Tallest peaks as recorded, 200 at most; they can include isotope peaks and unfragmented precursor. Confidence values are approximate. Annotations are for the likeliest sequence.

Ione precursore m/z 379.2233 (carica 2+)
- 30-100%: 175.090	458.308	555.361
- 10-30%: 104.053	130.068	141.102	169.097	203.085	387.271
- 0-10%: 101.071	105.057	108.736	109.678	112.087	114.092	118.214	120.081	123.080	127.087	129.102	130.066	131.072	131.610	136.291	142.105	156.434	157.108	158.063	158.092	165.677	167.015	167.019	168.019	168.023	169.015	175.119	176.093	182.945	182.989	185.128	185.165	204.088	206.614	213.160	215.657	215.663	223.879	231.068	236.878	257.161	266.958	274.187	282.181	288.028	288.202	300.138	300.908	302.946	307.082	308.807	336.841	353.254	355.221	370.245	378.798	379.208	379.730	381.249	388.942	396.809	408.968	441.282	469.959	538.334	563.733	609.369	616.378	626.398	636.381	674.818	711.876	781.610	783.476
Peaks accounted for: 175.119 (y(1)+), 274.187 (y(2)+), 387.271 (y(3)+), 458.308 (y(4)+), 555.361 (y(5)+), 626.398 (y(6)+), 203.085 (b(2)+), 300.138 (b(3)+), 157.108 (y(1)-H2O+), 158.092 (y(1)-NH3+), 257.161 (y(2)-NH3+), 370.245 (y(3)-NH3+), 441.282 (y(4)-NH3+), 538.334 (y(5)-NH3+), 609.369 (y(6)-NH3+), 175.090 (a(2)+), 141.102 (internal AP-CO), 169.097 (internal AP), 185.128 (internal AL), 185.165 (internal LV-CO), 213.160 (internal LV), 282.181 (internal PAL), 381.249 (internal PALV), 104.053 (imm(M)), 112.087 (imm(R-NH3)), 105.057 (imm(M) M+1), 142.105 (internal AP-CO M+1), 176.093 (a(2)+ M+1), 204.088 (b(2)+ M+1)
Proposed peptides: {"MAPALVR": 0.99}
Chemical formula: C33H60N10O8S
Bond coverage: 6 of 6
From protein: NAD(P)H-quinone oxidoreductase subunit K 1 (ndhK1, P19050)
Organism: Synechocystis sp.
Measured neutral mass: 756.432 Da
Residues whose order the peaks leave open: none

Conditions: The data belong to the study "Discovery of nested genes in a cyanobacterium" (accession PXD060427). In terms of species, the sample is from Synechocystis sp. PCC 6803. The study combined ribosome profiling and deep proteomics to identify nested genes in the cyanobacterium Synechocystis sp. PCC 6803. FLAG-tagged proteins, including nested-gene products and their host-gene products, with sfGFP-FLAG as control, were expressed from a rhamnose-inducible plasmid and subjected to anti-FLAG co-immunoprecipitation in triplicate. Sample conditions: strain: PCC 6803 wild type; material: cells; genotype: wild type carrying rhamnose-inducible FLAG-tagged protein plasmid; medium: CD medium, high-density cultivation; time: 24 h after rhamnose induction; extract: anti-FLAG co-immunoprecipitation eluate. Enzyme used for proteolysis: trypsin. MS/MS acquired on Q Exactive HF. Charge deconvolution was applied to those fragments whose charge was readable.